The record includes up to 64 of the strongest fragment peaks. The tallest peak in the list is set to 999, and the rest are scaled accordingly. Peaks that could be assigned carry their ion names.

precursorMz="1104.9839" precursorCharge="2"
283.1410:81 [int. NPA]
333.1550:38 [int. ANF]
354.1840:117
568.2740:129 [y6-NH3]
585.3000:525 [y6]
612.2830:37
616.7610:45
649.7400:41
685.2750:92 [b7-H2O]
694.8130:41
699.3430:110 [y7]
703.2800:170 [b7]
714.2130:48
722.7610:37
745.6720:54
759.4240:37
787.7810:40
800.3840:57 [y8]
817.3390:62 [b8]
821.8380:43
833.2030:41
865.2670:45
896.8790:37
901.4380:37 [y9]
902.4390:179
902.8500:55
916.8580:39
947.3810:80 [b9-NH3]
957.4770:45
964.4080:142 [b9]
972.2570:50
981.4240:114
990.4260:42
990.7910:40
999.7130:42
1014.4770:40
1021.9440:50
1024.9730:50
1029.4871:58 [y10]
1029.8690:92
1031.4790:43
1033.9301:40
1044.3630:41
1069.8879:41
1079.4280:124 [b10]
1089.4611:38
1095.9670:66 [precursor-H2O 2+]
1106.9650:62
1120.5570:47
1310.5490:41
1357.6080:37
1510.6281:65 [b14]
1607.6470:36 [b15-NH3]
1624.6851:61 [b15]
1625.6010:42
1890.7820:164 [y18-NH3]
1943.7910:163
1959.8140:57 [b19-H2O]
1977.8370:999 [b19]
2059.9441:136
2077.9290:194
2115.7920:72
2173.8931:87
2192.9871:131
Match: TAESQDANFDTQTTNPANAVN (0.99)
Formula: C89H137N27O39; Mass error: -1.6 ppm; Intensity explained: 54%; Bond coverage: 10 of 20; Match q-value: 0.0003; Source protein: Outer membrane receptor for ferrienterochelin and colicins (SAMN05444388_103236, A0A1M5KW87); Organism: Flavobacterium johnsoniae; Measured neutral mass: 2207.953 Da; Termini: one end was not made by the enzyme; Order not fixed by the main ion series: T1-A7, P16-A19, V20-N21

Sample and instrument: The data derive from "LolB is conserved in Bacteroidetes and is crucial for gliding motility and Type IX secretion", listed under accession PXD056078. This sample is of Flavobacterium johnsoniae origin. The proteins underwent trypsin digestion. The instrument in this experiment was timsTOF Pro.